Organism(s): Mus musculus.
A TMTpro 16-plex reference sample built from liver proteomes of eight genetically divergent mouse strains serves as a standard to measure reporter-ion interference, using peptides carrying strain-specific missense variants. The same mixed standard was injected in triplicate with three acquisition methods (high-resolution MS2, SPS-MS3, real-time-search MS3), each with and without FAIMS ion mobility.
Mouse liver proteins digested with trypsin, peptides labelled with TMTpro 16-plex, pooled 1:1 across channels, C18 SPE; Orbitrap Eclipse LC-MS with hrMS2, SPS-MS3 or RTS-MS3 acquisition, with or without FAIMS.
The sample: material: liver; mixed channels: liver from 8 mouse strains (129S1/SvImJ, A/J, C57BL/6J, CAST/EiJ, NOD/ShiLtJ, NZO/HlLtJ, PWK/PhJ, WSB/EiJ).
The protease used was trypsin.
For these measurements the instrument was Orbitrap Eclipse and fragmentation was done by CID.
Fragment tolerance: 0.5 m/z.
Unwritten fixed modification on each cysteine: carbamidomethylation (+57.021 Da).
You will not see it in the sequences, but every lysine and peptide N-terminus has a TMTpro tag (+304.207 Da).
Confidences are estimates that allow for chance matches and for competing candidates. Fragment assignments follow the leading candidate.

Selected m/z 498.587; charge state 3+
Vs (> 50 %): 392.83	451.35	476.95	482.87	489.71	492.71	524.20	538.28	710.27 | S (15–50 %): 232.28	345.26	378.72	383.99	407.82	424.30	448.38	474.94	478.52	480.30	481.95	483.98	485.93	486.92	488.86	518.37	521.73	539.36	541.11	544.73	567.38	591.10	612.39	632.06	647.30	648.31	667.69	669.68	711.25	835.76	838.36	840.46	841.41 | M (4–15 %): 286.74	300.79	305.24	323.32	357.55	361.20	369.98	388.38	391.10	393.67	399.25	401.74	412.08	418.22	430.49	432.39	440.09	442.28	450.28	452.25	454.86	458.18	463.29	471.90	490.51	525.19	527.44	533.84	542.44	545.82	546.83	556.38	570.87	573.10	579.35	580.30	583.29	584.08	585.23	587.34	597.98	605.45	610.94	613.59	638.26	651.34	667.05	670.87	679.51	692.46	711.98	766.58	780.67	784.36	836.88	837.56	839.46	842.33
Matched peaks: y2 +GR = 232.28, y3 +E = 361.20, y4 +Y = 524.20, y5 +W = 710.27, y6²⁺ +H = 424.30, y7²⁺ +E = 488.86, b2 +VN = 518.37, b3 +E = 647.30, b4 +H = 784.36, b4²⁺ = 392.83, b5²⁺ +W = 485.93, b6²⁺ +Y = 567.38, b7²⁺ +E = 632.06, b4-H2O = 766.58, b5-H2O²⁺ = 476.95, p-H2O³⁺ = 492.71, y4 isotope = 525.19, b3 isotope = 648.31, y5 isotope = 711.25
Possible peptides:
#1 VNEHWYEGR | almost certain, 99%
Chemical formula: C61[13C]7H97N17[15N]2O19
Calculated mass: 1492.7384 Da
Matched intensity: 34%
Cleavages seen: 6 of 8
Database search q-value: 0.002
Protein's organism: Mus musculus